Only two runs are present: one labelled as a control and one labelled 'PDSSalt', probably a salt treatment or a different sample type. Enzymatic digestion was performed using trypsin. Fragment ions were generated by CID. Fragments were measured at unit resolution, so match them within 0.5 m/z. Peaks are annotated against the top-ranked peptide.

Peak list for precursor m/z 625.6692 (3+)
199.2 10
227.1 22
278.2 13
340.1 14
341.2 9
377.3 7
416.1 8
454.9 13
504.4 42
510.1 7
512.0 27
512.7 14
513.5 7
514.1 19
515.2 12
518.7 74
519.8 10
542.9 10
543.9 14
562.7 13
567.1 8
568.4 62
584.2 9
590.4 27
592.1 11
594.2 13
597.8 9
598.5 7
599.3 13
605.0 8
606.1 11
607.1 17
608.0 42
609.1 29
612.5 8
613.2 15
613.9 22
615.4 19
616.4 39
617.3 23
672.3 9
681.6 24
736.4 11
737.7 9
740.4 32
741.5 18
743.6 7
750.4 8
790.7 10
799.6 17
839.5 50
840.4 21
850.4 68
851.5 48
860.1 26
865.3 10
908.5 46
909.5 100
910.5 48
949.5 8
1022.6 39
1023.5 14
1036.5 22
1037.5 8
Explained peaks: [(278.2, "y2"), (377.3, "y3"), (736.4, "y6"), (850.4, "y7"), (949.5, "y8"), (1036.5, "y9"), (518.7, "y9++"), (568.4, "y10++"), (681.6, "y12++"), (860.1, "y15++"), (909.5, "y16++"), (514.1, "b5"), (740.4, "b7"), (839.5, "b8"), (750.4, "b14++"), (799.6, "b15++"), (908.5, "b9-H2O"), (454.9, "b9-H2O++"), (504.4, "b10-H2O++"), (599.3, "a6"), (741.5, "b7 13C"), (840.4, "b8 13C"), (851.5, "y7 13C"), (1037.5, "y9 13C")]
Shortlist: {"GVDEILLVSVNDPFVMK": "99%"}
Formula: C85H139N19O26S | Precursor mass error: -0.1 ppm | Intensity explained: 54% | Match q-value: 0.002 | Stretches of unproven order: D3-I5, D12-F14, M16-K17